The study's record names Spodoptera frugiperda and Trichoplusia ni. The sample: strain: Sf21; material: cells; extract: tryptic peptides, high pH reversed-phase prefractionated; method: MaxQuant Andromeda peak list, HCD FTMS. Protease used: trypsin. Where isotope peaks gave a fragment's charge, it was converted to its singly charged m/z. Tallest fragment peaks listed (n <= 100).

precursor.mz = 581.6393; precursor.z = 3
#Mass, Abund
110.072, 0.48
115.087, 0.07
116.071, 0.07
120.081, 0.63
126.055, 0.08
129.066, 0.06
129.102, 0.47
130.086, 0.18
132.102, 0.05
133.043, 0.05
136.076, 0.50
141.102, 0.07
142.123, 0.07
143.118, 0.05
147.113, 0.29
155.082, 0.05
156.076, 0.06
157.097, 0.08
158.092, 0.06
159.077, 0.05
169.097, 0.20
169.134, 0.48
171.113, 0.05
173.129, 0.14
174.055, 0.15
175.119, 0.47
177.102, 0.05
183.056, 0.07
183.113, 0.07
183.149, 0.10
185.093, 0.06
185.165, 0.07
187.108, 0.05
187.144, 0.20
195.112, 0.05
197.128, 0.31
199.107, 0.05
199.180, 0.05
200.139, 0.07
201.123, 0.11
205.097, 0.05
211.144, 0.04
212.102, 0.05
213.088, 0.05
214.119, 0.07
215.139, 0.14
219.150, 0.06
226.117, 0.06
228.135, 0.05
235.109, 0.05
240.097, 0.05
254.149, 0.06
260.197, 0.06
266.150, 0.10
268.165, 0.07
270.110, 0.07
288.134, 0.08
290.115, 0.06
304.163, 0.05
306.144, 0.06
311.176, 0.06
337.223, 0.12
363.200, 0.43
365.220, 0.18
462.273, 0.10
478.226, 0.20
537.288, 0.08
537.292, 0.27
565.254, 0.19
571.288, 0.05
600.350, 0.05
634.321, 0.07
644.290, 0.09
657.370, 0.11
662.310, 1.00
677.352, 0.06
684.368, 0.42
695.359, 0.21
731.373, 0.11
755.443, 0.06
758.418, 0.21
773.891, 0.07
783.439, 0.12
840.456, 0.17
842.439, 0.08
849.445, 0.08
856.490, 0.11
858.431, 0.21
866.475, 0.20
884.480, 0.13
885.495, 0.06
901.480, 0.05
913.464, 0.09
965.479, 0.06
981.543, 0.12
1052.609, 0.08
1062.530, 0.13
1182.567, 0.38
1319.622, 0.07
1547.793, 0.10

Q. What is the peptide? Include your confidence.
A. VPPPAVPGDAFGTPQHR
Conf.: probable
Runners-up: -

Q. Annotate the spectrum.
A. 175.12: y1 | 537.29: y4 | 695.36: y6 | 913.46: y8 | 1182.57: y11 | 773.89: y15^2+ | 197.13: b2 | 462.27: b5 | 901.48: b10 | 158.09: y1-NH3 | 677.35: y6-H2O | 169.13: a2 | 254.15: internal VPG | 266.15: internal PPA | 268.17: internal PAV | 270.11: internal PGD | 288.13: internal FGT-H2O | 306.14: internal FGT | 365.22: internal PPAV | 110.07: H immonium | 120.08: F immonium

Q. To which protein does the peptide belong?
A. Caskin-2 isoform X1 (LOC118264716, A0A9R0E7E4, Spodoptera frugiperda), residues 200 to 216; the same sequence is also encoded elsewhere (other genes: 2).

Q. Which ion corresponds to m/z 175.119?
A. m/z 175.119 = y1; the last residue (R), charge 1+.